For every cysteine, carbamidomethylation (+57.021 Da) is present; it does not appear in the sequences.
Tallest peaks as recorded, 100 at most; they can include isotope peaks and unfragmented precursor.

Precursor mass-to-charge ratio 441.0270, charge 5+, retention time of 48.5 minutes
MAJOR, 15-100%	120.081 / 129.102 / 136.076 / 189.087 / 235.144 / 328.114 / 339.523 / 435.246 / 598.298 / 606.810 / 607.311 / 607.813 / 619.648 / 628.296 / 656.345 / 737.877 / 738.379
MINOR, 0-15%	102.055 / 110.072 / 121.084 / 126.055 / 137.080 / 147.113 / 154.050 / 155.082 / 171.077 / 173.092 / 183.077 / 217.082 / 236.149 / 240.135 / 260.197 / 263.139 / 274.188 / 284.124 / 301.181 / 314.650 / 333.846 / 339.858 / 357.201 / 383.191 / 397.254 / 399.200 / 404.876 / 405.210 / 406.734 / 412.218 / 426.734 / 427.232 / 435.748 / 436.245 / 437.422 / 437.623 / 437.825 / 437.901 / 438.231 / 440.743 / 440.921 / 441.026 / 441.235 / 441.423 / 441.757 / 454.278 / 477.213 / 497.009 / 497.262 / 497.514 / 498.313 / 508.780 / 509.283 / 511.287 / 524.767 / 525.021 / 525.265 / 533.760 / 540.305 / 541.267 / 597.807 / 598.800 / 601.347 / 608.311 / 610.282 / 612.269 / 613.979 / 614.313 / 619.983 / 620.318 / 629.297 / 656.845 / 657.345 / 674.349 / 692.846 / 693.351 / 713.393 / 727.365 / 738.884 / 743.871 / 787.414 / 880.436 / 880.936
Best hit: SEKPGEVYVPRDENFGHLK (prob. 99%)
PTMs: none; Mass error: +3.3 ppm; Explained intensity: 71%; Cleavages seen: 13 of 18; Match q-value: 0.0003; Measured neutral mass: 2200.099 Da; Specificity: one end was not made by the enzyme; Order not shown by the fragments: S1-E2, G5-E6, P10-E13
Matched peaks:
imm E	102.055
imm H	110.072
imm F	120.081
imm F M+1	121.084
y1-H2O+	129.102
imm Y	136.076
imm Y M+1	137.080
y1+	147.113
internal PG	155.082
b3++	173.092
a2+	189.087
b2+	217.082
internal VY-CO	235.144
internal VY-CO M+1	236.149
y2+	260.197
internal VY	263.139
internal PGE	284.124
y5++	301.181
b6++	314.650
internal PGEV	383.191
y3+	397.254
y10+++	404.876
y10+++ M+1	405.210
internal EKPG	412.218
prec-H2O^5	437.422
prec-NH3^5	437.623
prec-NH3^5 M+1	437.825
y11+++	437.901
y11+++ M+1	438.231
prec^5	441.026
y4+	454.278
y10-H2O++	597.807
y10-NH3++	598.298
y10-NH3++ M+1	598.800
y5+	601.347
y10++	606.810
y10++ M+1	607.311
y10++ M+2	607.813
y10++ M+3	608.311
b6-H2O+	610.282
y16+++	619.648
y16+++ M+1	619.983
y16+++ M+2	620.318
b6+	628.296
b6+ M+1	629.297
y11++	656.345
y11++ M+1	656.845
y11++ M+2	657.345
b7+	727.365
y12++	737.877
y12++ M+1	738.379
y12++ M+2	738.884
b13++	743.871
y13++	787.414
y15++	880.436
y15++ M+1	880.936

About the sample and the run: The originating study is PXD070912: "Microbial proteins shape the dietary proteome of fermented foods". Sample details: material: tempeh; extract: SDS lysate, S-Trap tryptic peptides. Peptides were generated by digestion with trypsin. MS2 spectra: HCD, acquired on Orbitrap Exploris 480.